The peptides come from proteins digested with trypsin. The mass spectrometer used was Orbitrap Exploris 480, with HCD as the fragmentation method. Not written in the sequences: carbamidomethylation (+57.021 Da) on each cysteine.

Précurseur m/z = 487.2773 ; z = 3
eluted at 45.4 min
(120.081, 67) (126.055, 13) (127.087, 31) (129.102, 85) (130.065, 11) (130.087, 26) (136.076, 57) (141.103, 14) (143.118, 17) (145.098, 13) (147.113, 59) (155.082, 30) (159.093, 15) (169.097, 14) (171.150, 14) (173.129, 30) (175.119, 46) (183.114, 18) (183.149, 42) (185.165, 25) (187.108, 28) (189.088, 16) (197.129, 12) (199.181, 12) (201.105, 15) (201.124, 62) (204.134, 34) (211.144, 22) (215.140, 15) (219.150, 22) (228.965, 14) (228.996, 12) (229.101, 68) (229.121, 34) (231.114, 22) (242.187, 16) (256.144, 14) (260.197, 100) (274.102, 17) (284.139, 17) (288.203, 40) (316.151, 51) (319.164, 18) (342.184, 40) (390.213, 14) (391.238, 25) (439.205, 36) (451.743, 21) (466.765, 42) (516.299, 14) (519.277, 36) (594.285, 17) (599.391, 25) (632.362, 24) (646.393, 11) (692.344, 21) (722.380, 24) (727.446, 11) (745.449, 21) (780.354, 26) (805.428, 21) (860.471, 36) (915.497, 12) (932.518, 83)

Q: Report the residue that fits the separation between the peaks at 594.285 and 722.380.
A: Gap 128.095: lysine (K), residue mass 128.095.

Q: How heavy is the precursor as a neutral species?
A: 1458.810 Da, i.e. (m/z − 1.00728) × 3.

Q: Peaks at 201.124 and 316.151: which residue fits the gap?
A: Peak-to-peak difference 115.027; matches aspartate (D), residue mass 115.027.

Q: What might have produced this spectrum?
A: LSDIVPLKFENGK
Estimated confidence: 0.99

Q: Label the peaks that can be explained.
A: 120.081 F immonium, 129.102 y1-H2O, 130.087 y1-NH3, 147.113 y1, 173.129 a2, 183.114 b2-H2O, 187.108 y2-NH3, 201.124 b2, 204.134 y2, 316.151 b3, 466.765 y8++, 516.299 y9++, 594.285 y5, 722.380 y6, 915.497 y8-NH3, 932.518 y8